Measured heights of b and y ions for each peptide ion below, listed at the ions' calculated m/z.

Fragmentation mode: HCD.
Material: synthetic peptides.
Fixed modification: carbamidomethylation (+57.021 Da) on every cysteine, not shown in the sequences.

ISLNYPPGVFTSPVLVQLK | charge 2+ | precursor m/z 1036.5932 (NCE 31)
147.113	33	y1
201.123	80	b2
260.197	51	y2
314.207	9	b3
388.255	83	y3
428.250	100	b4
487.324	62	y4
591.314	129	b5
600.408	40	y5
688.366	36	b6
692.914	41	y13²⁺
741.440	999	y14²⁺
785.419	12	b7
796.529	122	y7
822.972	26	y15²⁺
941.509	10	b9
984.609	63	y9
1131.677	142	y10
1230.746	31	y11
1287.767	68	y12
1384.820	179	y13
1481.873	482	y14
1644.936	15	y15

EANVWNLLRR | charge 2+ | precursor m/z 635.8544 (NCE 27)
175.119	740	y1
201.087	70	b2
315.130	315	b3
331.220	46	y2
414.198	201	b4
429.259	81	y6²⁺
444.304	31	y3
478.793	107	y7²⁺
535.815	131	y8²⁺
557.388	56	y4
571.333	999	y9²⁺
600.278	60	b5
671.431	95	y5
827.405	39	b7
857.510	129	y6
1096.590	496	b9

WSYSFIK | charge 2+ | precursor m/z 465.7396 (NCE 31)
147.113	378	y1
260.197	348	y2
274.119	70	b2
407.265	167	y3
494.297	392	y4
657.361	535	y5
744.393	999	y6
784.366	78	b6

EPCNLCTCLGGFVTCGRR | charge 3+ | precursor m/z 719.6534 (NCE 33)
175.119	133	y1
505.253	212	y9²⁺
561.795	97	y10²⁺
641.811	209	y11²⁺
692.335	491	y12²⁺
772.350	999	y13²⁺
828.892	341	y14²⁺
885.913	294	y15²⁺
965.929	215	y16²⁺

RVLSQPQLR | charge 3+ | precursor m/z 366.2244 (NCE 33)
175.119	465	y1
256.177	406	b2
257.161	155	y4²⁺
288.203	217	y2
321.190	6	y5²⁺
369.261	347	b3
416.262	266	y3
456.293	292	b4
513.314	999	y4
584.352	115	b5
641.373	10	y5

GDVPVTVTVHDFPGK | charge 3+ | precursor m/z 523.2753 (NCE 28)
147.113	85	y1
173.056	69	b2
204.134	20	y2
272.124	128	b3
301.187	144	y3
350.674	39	y6²⁺
369.177	13	b4
448.255	94	y4
450.732	45	y8²⁺
500.267	43	y9²⁺
550.790	364	y10²⁺
563.282	43	y5
600.325	172	y11²⁺
648.851	999	y12²⁺
698.385	44	y13²⁺
700.341	81	y6
799.410	53	y7
900.457	116	y8
999.526	49	y9
1100.573	154	y10
1199.642	16	y11

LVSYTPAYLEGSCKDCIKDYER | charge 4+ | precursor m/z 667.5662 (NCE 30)
175.119	81	y1
213.160	605	b2
300.192	82	b3
304.162	25	y2
355.677	18	y5²⁺
463.255	11	b4
467.225	138	y3
492.234	56	y7²⁺
510.894	28	y12³⁺
549.748	15	y8²⁺
553.908	13	y13³⁺
564.303	9	b5
582.252	72	y4
591.603	27	y14³⁺
613.795	12	y9²⁺
645.957	50	y15³⁺
669.636	50	y16³⁺
693.811	35	y10²⁺
701.987	999	y17³⁺
710.347	70	y5
732.393	11	b7
735.670	413	y18³⁺
737.327	56	y11²⁺
765.837	231	y12²⁺
790.024	11	y19³⁺
819.035	82	y20³⁺
823.431	23	y6
830.359	230	y13²⁺
886.901	254	y14²⁺
968.432	229	y15²⁺
983.461	35	y7
1003.951	120	y16²⁺
1052.477	635	y17²⁺
1098.488	20	y8
1103.001	139	y18²⁺
1530.667	25	y12

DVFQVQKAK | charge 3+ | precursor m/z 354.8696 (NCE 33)
147.113	999	y1
218.150	325	y2
346.245	441	y3
474.303	242	y4
573.372	763	y5
701.430	226	y6

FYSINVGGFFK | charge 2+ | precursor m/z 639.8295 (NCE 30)
147.113	85	y1
294.181	105	y2
311.139	270	b2
398.171	141	b3
441.248	41	y8²⁺
441.250	41	y3
498.271	51	y4
555.293	292	y5
654.361	172	y6
768.404	418	y7
881.488	259	y8
968.520	999	y9
1131.583	148	y10

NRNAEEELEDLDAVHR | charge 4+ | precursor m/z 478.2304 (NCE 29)
175.119	366	y1
228.619	72	b4²⁺
241.645	94	y4²⁺
271.151	114	b2
293.141	99	b5²⁺
299.159	145	y5²⁺
312.178	594	y2
355.701	195	y6²⁺
356.521	33	y9³⁺
357.662	23	b6²⁺
385.194	423	b3
411.246	382	y3
413.214	349	y7²⁺
422.183	29	b7²⁺
456.231	857	b4
477.736	502	y8²⁺
478.725	72	b8²⁺
482.283	666	y4
534.278	460	y9²⁺
585.274	882	b5
597.310	999	y5
598.799	84	y10²⁺
663.320	86	y11²⁺
710.394	436	y6
714.317	579	b6
825.421	611	y7
843.359	573	b7
954.464	368	y8
956.443	90	b8
1067.548	68	y9

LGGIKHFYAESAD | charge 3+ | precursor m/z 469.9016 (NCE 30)
134.045	999	y1
171.113	68	b2
205.082	128	y2
228.134	70	b3
377.224	38	b7²⁺
458.756	162	b8²⁺
494.274	211	b9²⁺
558.795	222	b10²⁺
602.311	227	b11²⁺
606.372	27	b6
619.296	64	y11²⁺
637.830	28	b12²⁺
753.441	66	b7
916.504	93	b8
987.541	40	b9

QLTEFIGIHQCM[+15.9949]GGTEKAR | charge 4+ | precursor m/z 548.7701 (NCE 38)
175.119	557	y1
187.629	31	y3²⁺
240.133	126	y7³⁺
242.150	225	b2
246.156	456	y2
252.150	39	y4²⁺
302.674	154	y5²⁺
331.185	34	y6²⁺
359.696	65	y7²⁺
374.251	699	y3
430.861	256	y11³⁺
433.213	37	y8²⁺
487.563	208	y13³⁺
503.294	587	y4
513.229	47	y9²⁺
525.257	161	y14³⁺
577.258	70	y10²⁺
604.341	433	y5
645.788	883	y11²⁺
661.363	393	y6
702.330	161	y12²⁺
718.384	999	y7
730.840	710	y13²⁺
787.382	320	y14²⁺
860.917	159	y15²⁺
865.420	114	y8
1025.450	229	y9
1153.509	204	y10
1290.568	63	y11

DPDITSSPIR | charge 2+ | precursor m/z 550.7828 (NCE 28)
175.119	31	y1
213.087	156	b2
280.164	2	y5²⁺
288.203	4	y2
328.114	725	b3
330.687	5	y6²⁺
385.256	71	y3
387.229	3	y7²⁺
441.198	184	b4
444.743	1	y8²⁺
472.288	102	y4
493.269	135	y9²⁺
542.246	85	b5
559.320	319	y5
629.278	8	b6
660.367	999	y6
716.310	8	b7
773.452	162	y7
888.479	148	y8
926.447	2	b9